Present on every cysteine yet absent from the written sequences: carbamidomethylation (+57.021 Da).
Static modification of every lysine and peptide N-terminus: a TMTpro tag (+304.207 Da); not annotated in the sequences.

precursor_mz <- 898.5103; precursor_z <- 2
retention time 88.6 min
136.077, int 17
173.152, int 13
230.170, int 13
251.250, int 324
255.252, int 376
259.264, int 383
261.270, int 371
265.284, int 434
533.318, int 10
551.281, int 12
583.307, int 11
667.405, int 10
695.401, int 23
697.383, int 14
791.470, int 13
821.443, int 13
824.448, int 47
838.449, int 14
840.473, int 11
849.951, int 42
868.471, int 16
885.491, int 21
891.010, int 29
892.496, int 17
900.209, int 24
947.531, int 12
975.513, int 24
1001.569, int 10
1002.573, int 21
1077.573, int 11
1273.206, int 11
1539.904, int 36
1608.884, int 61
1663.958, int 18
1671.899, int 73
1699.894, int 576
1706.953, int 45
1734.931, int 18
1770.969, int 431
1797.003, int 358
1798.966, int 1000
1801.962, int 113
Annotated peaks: immonium Y 136.077, b2 533.318, b5 892.496, y6 1001.569
Hits:
1) EVYVPNPQNK (0.90)
Elemental formula: C69[13C]14H132N16[15N]4O23
Precursor error: -3.6 ppm
Cleavages seen: 3 of 9
Observed mass: 1795.006 Da
Order not fixed by the main ion series: E1-V2, Y3-V4, N6-K10

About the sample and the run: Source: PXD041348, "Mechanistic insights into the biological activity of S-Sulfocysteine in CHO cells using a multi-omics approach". Source species: Cricetulus griseus. Recorded for this sample: run type: fraction series; strain: CHO-K1 GS; material: cells; extract: tryptic peptides, high pH reversed-phase fraction; fraction: fraction 3. The protein sample was treated with trypsin for digestion. Acquired on timsTOF Pro.